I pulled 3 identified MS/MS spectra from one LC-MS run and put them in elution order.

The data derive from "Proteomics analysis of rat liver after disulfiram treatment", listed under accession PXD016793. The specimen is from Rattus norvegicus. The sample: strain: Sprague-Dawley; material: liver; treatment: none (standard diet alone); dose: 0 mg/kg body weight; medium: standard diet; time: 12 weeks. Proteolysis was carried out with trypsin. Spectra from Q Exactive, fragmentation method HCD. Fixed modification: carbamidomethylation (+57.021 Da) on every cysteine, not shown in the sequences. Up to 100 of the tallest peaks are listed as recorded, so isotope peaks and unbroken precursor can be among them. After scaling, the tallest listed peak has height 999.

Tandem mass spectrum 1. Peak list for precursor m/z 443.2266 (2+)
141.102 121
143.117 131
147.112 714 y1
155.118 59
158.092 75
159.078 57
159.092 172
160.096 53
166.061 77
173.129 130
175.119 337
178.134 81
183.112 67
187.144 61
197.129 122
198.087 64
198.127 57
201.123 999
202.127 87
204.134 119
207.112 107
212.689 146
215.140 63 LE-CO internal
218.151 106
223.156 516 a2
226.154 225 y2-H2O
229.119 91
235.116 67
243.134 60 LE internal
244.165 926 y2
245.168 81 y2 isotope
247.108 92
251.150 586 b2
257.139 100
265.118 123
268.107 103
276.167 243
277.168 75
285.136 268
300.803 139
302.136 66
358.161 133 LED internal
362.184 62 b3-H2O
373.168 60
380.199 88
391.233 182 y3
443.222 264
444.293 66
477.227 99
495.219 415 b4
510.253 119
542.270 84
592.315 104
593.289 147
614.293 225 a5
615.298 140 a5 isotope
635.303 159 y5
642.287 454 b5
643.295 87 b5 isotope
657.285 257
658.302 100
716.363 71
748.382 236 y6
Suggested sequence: HLEDFPK
Match confidence: 0.99
Mods: none; Cleavages seen: 5 of 6; Residues the ladder does not order: E3-D4

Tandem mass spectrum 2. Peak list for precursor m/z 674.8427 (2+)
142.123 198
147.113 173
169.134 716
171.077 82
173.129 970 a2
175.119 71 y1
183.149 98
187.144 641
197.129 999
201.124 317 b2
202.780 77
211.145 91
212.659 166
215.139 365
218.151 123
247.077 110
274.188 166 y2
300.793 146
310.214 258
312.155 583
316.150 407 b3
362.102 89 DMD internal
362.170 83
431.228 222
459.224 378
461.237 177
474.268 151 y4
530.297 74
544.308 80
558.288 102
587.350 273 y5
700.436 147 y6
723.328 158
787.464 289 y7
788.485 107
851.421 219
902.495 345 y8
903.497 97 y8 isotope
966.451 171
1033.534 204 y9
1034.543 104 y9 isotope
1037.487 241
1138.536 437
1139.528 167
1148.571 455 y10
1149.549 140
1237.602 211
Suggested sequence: SLDMDSIIAEVR
Match confidence: 0.99
Mods: none; Cleavages seen: 9 of 11; Residues the ladder does not order: S1-L2, A9-E10
Probably mixed in: ITLPVDFVTADKFDENAK (3+), giving y1 (147.113), b2 (215.139), y2 (218.151), y4 (461.237), y6 (723.328), y7 (851.421), y8 (966.451), y9 (1037.487), y10 (1138.536), y11 (1237.602)

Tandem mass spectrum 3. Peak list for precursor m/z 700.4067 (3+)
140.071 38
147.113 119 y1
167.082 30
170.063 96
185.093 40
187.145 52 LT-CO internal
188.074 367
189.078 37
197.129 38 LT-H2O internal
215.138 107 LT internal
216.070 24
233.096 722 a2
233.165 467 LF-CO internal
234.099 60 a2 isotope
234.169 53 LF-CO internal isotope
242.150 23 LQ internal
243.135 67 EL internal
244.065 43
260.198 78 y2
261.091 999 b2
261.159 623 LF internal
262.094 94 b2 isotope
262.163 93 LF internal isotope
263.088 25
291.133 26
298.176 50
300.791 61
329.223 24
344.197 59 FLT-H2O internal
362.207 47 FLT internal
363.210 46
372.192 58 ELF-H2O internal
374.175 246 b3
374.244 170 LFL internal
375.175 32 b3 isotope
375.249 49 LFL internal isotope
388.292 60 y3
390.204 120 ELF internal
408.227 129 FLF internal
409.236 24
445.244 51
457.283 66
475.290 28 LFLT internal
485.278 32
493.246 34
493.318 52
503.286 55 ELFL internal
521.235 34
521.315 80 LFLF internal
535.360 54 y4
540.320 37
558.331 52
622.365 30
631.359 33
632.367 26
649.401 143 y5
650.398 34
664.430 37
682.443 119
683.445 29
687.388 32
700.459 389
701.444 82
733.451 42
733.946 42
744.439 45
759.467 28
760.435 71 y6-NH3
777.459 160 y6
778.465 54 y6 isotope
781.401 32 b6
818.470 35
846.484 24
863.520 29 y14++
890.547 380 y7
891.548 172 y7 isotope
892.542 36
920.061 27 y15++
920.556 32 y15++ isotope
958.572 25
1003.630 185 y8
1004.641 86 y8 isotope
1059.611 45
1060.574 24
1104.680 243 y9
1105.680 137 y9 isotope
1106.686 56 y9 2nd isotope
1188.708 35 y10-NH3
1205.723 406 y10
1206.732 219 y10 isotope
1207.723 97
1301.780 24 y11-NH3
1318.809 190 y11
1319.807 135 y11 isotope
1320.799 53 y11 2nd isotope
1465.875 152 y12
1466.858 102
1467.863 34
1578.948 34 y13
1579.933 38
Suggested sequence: MELFLFLTTILQNFKLK
Match confidence: 0.99
Mods: none; Cleavages seen: 15 of 16; Residues the ladder does not order: M1-E2